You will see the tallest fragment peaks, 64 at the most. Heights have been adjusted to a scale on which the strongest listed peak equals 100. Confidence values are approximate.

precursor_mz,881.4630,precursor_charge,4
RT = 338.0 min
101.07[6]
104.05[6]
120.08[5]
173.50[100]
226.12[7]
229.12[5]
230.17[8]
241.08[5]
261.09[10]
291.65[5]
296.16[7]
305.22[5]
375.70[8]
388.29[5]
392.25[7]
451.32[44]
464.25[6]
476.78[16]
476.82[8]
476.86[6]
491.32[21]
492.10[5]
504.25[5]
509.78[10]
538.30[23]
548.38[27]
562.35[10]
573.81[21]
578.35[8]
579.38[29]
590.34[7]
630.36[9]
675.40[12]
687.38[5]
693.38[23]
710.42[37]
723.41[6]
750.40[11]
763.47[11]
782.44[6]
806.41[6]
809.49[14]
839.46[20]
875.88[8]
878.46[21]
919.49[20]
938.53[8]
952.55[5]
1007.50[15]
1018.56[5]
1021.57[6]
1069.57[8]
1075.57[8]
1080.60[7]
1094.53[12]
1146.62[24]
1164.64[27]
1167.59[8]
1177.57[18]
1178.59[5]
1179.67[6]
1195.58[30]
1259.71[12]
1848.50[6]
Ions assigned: {"y1 +K(tmtpro)": 451.32, "y2 +Q": 579.38, "y3 +M": 710.42, "y4 +V": 809.49, "y5 +E": 938.53, "y6 +M": 1069.57, "y20(2+)": 1164.64, "b1 +(tmtpro)-S": 392.25, "b2 +V": 491.32, "b3 +S": 578.35, "b4 +D": 693.38, "b5 +G": 750.40, "b6 +Q": 878.46, "b7 +E": 1007.50, "b8 +S": 1094.53, "b9 +T": 1195.58, "y2-NH3": 562.35, "b9-H2O": 1177.57, "a9": 1167.59, "internal EV": 229.12, "internal ME": 261.09, "internal TPP": 296.16, "internal PPTPA": 464.25, "imm Q": 101.07, "imm M": 104.05, "whole tag": 305.22}
Candidate: (tmtpro)-SVSDGQESTPPTPAPTSGIVGALMEVMQK(tmtpro), 0.99
Modified residues: a TMTpro tag on the N-terminus and a TMTpro tag on K29
Calculated mass: 3521.8243 Da
Share of listed intensity explained: 47%
Backbone bonds with an ion: 15 of 28
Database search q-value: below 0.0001
Order not shown by the fragments: P10-L23

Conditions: The specimen is from Mus musculus. Cells lysed in 2% SDS/TCEP buffer with protease and phosphatase inhibitors, boiled, clarified; protein digested and analysed by LC-MS/MS on an Orbitrap Fusion, likely isobaric-labelled multiplexes with peptide fractions. Digested with trypsin. Measured on Orbitrap Fusion (HCD).